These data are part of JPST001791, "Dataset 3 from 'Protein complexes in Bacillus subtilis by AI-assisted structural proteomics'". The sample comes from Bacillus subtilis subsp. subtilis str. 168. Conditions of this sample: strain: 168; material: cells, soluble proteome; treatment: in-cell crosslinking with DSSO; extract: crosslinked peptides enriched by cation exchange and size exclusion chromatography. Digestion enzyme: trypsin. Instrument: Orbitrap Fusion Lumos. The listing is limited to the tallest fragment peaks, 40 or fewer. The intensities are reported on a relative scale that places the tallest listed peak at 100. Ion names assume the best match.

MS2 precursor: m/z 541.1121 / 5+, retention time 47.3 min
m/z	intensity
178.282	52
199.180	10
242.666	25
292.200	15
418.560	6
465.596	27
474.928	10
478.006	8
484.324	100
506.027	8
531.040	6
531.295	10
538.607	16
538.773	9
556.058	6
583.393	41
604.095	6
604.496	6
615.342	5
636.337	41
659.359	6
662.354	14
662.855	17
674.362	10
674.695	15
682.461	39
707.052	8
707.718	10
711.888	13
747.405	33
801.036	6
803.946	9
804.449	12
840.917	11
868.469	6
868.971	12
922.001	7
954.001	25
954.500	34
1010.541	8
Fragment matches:
199.18 a2
242.67 y4^2
292.20 y5^2
474.93 b13^3
484.32 y4
583.39 y5
636.34 b18^3
662.35 b12^2
662.86 b12^2 13C
682.46 y6
707.05 b20^3
711.89 b13^2
747.41 b14^2
803.95 b15^2
804.45 b15^2 13C
868.47 b16^2
868.97 b16^2 13C
954.00 b18^2
954.50 b18^2 13C
1010.54 b19^2
Top hit: IITHPHVHLGM[+15.9949]AVALENGLVVPVIR
Chance of being right: 90%
Molecular formula: C123H205N35O31S
Monoisotopic mass: 2700.5261 Da
Precursor error: -0.7 ppm
Intensity explained: 67%
Backbone bonds with an ion: 9 of 24
Protein match: Dihydrolipoyllysine-residue acetyltransferase component of acetoin cleaving system (acoC, O31550)
Species: Bacillus subtilis
Precursor neutral mass: 2700.524 Da